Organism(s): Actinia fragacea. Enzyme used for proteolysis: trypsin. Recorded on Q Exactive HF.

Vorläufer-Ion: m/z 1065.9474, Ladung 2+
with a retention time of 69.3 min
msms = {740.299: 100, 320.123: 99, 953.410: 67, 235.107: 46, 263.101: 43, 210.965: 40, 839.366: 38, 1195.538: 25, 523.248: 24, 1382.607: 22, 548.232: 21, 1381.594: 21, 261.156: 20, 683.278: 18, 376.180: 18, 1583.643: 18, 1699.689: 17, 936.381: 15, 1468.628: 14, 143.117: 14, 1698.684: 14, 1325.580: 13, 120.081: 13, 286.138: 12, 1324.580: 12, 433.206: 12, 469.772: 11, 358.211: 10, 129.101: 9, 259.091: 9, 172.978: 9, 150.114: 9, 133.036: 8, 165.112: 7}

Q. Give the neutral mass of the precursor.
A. Taking the proton mass 1.00728 off the m/z and then multiplying by 2 gives 2129.880 Da.

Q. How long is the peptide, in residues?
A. The peptide has 19 residues.

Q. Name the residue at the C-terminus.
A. Lysine, written K.

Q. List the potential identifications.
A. DFGLDDSGEEINVGC[+57.0215]FDNK
How sure: 0.99
Could also be: nothing close

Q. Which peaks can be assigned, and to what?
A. 120.08 -> immonium F, 129.10 -> y1-H2O, 235.11 -> a2, 259.09 -> internal-EE, 261.16 -> y2, 263.10 -> b2, 286.14 -> internal-GLD, 320.12 -> b3, 376.18 -> y3, 433.21 -> b4, 523.25 -> y4, 548.23 -> b5, 683.28 -> y5, 740.30 -> y6, 839.37 -> y7, 936.38 -> y8-NH3, 953.41 -> y8, 1195.54 -> y10, 1324.58 -> y11, 1325.58 -> y11 isotope, 1381.59 -> y12, 1382.61 -> y12 isotope, 1468.63 -> y13, 1583.64 -> y14, 1698.68 -> y15, 1699.69 -> y15 isotope

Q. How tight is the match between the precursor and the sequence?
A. Computed m/z 1065.9497, giving -2.1 ppm error.

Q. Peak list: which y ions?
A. y2, y3, y4, y5, y6, y7, y8, y10, y11, y12, y13, y14 and y15.

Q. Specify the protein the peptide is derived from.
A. Protein disulfide-isomerase (LOC116301764, A0A6P8IJX6, Actinia tenebrosa), residues 461 to 479.

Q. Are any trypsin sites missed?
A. Missed cleavages: none.